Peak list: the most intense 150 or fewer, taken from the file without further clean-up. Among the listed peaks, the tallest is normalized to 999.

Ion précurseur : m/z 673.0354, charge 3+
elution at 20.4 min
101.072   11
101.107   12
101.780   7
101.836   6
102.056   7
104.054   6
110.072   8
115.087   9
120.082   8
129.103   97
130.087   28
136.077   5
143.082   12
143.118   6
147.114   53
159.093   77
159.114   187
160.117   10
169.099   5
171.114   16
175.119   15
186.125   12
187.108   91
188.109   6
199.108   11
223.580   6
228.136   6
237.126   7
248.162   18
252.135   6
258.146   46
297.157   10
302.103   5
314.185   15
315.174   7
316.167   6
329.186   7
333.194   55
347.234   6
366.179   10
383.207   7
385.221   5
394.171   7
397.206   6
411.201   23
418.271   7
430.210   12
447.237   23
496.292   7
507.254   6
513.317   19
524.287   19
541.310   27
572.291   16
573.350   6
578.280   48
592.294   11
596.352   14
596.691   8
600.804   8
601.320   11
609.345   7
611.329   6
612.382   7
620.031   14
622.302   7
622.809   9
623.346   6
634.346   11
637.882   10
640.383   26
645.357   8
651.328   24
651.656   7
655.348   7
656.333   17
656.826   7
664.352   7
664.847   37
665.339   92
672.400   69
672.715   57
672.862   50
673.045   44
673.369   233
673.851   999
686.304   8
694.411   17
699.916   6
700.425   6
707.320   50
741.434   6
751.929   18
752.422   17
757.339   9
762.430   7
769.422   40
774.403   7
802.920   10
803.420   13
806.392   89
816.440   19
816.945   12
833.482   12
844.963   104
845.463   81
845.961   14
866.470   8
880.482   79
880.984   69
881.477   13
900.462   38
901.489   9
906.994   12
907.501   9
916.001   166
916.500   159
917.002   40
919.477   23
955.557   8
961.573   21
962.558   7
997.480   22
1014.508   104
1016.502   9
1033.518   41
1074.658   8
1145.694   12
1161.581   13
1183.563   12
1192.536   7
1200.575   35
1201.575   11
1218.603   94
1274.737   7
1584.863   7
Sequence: SVAAGEDLEAIKAKSEAVTK (prob. 99%)
Formula: C86H149N23O32 | Intensity explained: 31% | Species: Acididesulfobacillus acetoxydans | Stretches of unproven order: S1-V2, G5-E6, A13-K14, S15-E16
Peaks accounted for:
159.114	a2
916.001	y18++
916.500	y18++ iso1
844.963	y16++
129.103	y1-H2O
187.108	b2
845.463	y16++ iso1
880.482	y17++
880.984	y17++ iso1
147.114	y1
258.146	b3
917.002	y18++ iso2
130.087	y1-NH3
961.573	y9
751.929	y14++
248.162	y2
694.411	y13++
845.961	y16++ iso2
833.482	y8
101.107	imm. K
906.994	y18-H2O++
1145.694	y11
634.346	y6
160.117	a2 iso1
907.501	y18-H2O++ iso1
1074.658	y10
329.186	b4
1274.737	y12
102.056	imm. E
418.271	y4
188.109	b2 iso1
347.234	y3
573.350	y11++
169.099	b2-H2O
302.103	int GED
Looks chimeric with: KGQNIVEMNWK (2+), giving b2 186.125, b3 314.185, y2 333.194, y3 447.237, b5 541.310, y4 578.280, b6 640.383, y5 707.320, b7 769.422, y6 806.392, b8 900.462, y7 919.477, b9 1014.508, y8 1033.518, y9 1161.581, y10 1218.603

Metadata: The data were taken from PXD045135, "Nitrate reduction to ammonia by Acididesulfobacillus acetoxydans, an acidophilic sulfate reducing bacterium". Source organism: Acididesulfobacillus acetoxydans. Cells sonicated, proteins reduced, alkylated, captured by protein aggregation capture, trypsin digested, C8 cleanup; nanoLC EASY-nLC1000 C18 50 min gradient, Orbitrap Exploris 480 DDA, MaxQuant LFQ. The sample: strain: DSM 29876; material: cells; medium: anoxic basal medium with glycerol and yeast extract; time: mid-exponential phase; treatment: nitrate as electron acceptor (20 mM nitrate). The digesting enzyme was trypsin. Fragmentation by HCD; spectra measured on Orbitrap Exploris 480.